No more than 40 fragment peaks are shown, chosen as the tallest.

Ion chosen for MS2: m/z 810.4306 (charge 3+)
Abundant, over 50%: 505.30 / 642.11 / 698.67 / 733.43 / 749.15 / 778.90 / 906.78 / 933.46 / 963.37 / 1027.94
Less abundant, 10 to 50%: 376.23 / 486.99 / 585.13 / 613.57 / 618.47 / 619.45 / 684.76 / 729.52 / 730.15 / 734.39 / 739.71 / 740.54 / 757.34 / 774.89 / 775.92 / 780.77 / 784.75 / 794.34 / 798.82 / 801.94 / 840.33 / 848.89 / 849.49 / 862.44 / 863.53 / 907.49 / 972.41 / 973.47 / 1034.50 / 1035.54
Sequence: [TMT6plex]-FHQDQSPVGGLTAEDIEK[TMT6plex], probability 99%
Molecular formula: C101[13C]8H171N25[15N]2O35
Calculated monoisotopic mass: 2428.2640 Da
Intensity explained: 67%
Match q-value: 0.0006
Protein match: Atypical kinase COQ8A, mitochondrial (COQ8A, Q8NI60)
Specificity: one end was not made by the enzyme
Interpreted peaks: 376.23 y1 +K[TMT6plex], 505.30 y2 +E, 618.47 y3 +I, 733.43 y4 +D, 862.44 y5 +E, 933.46 y6 +A, 1034.50 y7 +T, 729.52 y12++, 757.34 b4, 972.41 b6 +QS, 486.99 b6++, 613.57 b9++ +PVG, 642.11 b10++ +G, 698.67 b11++ +L, 749.15 b12++ +T, 784.75 b13++ +A, 848.89 b14++ +E, 906.78 b15++ +D, 963.37 b16++ +I, 1027.94 b17++ +E, 840.33 b14-NH3++ or b14-H2O++, 734.39 y4 M+1, 863.53 y5 M+1, 1035.54 y7 M+1

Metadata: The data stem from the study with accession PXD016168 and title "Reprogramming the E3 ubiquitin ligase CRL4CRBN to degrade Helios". The biological source of the sample is Homo sapiens. Recorded for this sample: run type: fraction series; strain: Jurkat; material: cells; health: T-cell acute lymphoblastic leukemia cell line; time: 4 hours; tmt channels: vehicle (DMSO) x3, ALV1 1 µM, ALV2 1 µM; fraction: 7. Digestion was done with trypsin. How were the spectra acquired? On Orbitrap Fusion Lumos, using CID. Fragment tolerance: 0.5 m/z.